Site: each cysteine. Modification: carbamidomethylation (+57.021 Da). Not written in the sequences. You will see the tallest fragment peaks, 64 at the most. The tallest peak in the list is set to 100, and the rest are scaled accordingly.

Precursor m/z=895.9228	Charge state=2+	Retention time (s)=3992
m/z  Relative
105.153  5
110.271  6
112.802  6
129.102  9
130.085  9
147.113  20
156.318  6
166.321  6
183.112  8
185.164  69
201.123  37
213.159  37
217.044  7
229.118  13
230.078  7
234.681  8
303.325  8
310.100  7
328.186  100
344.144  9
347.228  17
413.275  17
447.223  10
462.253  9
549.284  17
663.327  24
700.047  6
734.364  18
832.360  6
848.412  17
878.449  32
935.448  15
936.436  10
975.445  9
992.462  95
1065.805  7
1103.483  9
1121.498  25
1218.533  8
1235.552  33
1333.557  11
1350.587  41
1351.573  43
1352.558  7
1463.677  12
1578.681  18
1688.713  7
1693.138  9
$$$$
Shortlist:
1. LVDIDNEGSNANSDSLK, confident
PTMs: none
Calculated mass: 1789.8330 Da
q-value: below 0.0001
Observed mass: 1789.831 Da
Order not shown by the fragments: L1-V2, S15-L16
Assignments: 147.113 y1 | 347.228 y3 | 462.253 y4 | 549.284 y5 | 663.327 y6 | 734.364 y7 | 848.412 y8 | 935.448 y9 | 992.462 y10 | 1121.498 y11 | 1235.552 y12 | 1350.587 y13 | 1463.677 y14 | 1578.681 y15 | 213.159 b2 | 328.186 b3 | 129.102 y1-H2O | 130.085 y1-NH3 | 975.445 y10-NH3 | 1103.483 y11-H2O | 1218.533 y12-NH3 | 1333.557 y13-NH3 | 185.164 a2 | 183.112 int SL-H2O | 201.123 int SL | 229.118 int DI | 230.078 int DN | 344.144 int DID

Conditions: The protein sample was treated with trypsin for digestion. Precursor fragmentation: HCD.